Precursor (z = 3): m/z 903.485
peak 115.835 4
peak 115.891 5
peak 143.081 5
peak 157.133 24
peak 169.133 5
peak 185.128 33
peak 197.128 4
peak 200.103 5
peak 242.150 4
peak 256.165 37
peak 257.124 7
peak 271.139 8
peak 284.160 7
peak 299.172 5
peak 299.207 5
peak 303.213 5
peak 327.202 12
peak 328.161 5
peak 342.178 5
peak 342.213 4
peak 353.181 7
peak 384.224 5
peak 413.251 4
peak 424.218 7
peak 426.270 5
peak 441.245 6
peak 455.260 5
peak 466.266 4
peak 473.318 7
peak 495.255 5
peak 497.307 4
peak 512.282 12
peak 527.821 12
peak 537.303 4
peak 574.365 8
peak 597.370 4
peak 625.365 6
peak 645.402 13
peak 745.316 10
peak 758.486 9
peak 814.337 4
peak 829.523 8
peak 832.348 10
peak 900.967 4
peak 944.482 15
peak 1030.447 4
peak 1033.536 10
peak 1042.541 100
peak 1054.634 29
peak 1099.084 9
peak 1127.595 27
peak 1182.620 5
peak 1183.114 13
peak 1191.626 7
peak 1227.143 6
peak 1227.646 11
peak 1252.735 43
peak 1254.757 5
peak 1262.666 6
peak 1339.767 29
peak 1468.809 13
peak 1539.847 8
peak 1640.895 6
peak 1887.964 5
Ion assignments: 143.081 int(AA), 157.133 a2, 169.133 int(PV-CO), 185.128 b2, 197.128 int(PV), 200.103 int(AQ), 256.165 b3, 257.124 int(AQG), 271.139 int(AAQ), 284.160 int(PVS), 299.172 int(QGL), 299.207 a4, 303.213 y2, 327.202 b4, 328.161 int(AAQG), 384.224 int(LAAQ), 424.218 int(PTPQ), 455.260 b5, 473.318 y4, 495.255 b6-NH3, 512.282 b6, 527.821 y10(2+), 574.365 y5, 597.370 a7, 625.365 b7, 645.402 y6, 758.486 y7, 829.523 y8, 900.967 y17(2+), 944.482 y18(2+), 1033.536 y20-H2O(2+), 1042.541 y20(2+), 1054.634 y10, 1099.084 y21(2+), 1127.595 y22(2+), 1182.620 y23-H2O(2+), 1183.114 y23-NH3(2+), 1191.626 y23(2+), 1227.143 y24(2+), 1227.646 y24(2+) M+1, 1252.735 y12, 1262.666 y25(2+), 1339.767 y13, 1468.809 y14, 1539.847 y15, 1640.895 y16, 1887.964 y18
Candidate sequences:
1) ALAAQGLPVSC[+57.0215]TAESPTPQALATGIRK (0.99)
Modifications: carbamidomethylation on C11 | Calculated mass: 2707.4327 Da | Backbone bonds with an ion: 20 of 26 | Source protein: Uroporphyrinogen-III synthase (Mgu, P10746) | Protein's organism: Homo sapiens | Neutral mass: 2707.433 Da

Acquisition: The material is from Homo sapiens. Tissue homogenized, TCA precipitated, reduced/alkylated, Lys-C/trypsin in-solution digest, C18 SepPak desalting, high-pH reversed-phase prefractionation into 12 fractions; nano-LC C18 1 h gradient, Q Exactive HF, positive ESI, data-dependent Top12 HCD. Conditions of this sample: material: right atrium biopsy; clinical group: mitral valve regurgitation; fraction: 4. The digesting enzyme was trypsin. Fragmentation was done with HCD.